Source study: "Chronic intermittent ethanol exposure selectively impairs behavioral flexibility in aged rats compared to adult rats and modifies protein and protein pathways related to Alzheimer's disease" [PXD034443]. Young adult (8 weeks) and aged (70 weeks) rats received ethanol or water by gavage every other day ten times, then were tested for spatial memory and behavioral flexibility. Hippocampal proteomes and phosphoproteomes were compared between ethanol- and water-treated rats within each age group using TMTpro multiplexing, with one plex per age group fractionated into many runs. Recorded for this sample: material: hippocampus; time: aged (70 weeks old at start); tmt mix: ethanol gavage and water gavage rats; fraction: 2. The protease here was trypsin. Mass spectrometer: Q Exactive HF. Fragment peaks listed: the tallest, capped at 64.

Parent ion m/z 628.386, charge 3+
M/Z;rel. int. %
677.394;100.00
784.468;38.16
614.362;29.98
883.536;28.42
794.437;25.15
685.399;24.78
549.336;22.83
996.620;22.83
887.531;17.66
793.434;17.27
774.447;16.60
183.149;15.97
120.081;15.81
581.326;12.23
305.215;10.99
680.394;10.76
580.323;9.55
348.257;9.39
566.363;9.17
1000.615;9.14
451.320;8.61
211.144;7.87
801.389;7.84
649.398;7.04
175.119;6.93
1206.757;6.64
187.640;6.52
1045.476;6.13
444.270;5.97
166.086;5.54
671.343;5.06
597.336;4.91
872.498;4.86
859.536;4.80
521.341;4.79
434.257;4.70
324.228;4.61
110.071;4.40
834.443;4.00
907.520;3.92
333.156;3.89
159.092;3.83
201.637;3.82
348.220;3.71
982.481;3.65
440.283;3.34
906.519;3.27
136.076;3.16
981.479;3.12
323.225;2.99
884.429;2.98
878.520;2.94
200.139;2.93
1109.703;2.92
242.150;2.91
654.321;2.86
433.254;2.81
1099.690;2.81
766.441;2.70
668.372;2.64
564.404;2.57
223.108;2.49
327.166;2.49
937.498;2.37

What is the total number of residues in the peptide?
The peptide is 14 residues long.

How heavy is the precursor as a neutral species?
1882.136 Da. Working: subtract the proton mass 1.00728 from the m/z, then multiply by 3.

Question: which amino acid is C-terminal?
R = arginine.

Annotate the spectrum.
mz,ion
175.119,y1 +R
614.362,y5
685.399,y6 +A
784.468,y7 +V
883.536,y8 +V
996.620,y9 +L
1109.703,y10 +L
1206.757,y11 +P
549.336,b2 +[+304.2071]-PF
677.394,b3 +Q
774.447,b4 +P
887.531,b5 +L
1000.615,b6 +L
1099.690,b7 +V
597.336,y5-NH3
668.372,y6-NH3
521.341,a2
649.398,a3
859.536,a5
183.149,internal PL-CO
211.144,internal PL
242.150,internal QL
324.228,internal PLL
327.166,internal PTQ
120.081,imm(F)
305.215,whole tag

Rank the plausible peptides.
[+304.2071]-PFQPLLVVAPTQLR (0.99)

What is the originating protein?
Zinc phosphodiesterase ELAC protein 2 (Elac2, Q8CGS5), residues 571 to 584.

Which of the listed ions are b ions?
b2, b3, b4, b5, b6 and b7.

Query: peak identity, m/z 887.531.
m/z 887.531 is due to b5, that is, the first 5 residues (PFQPL), charge 1+.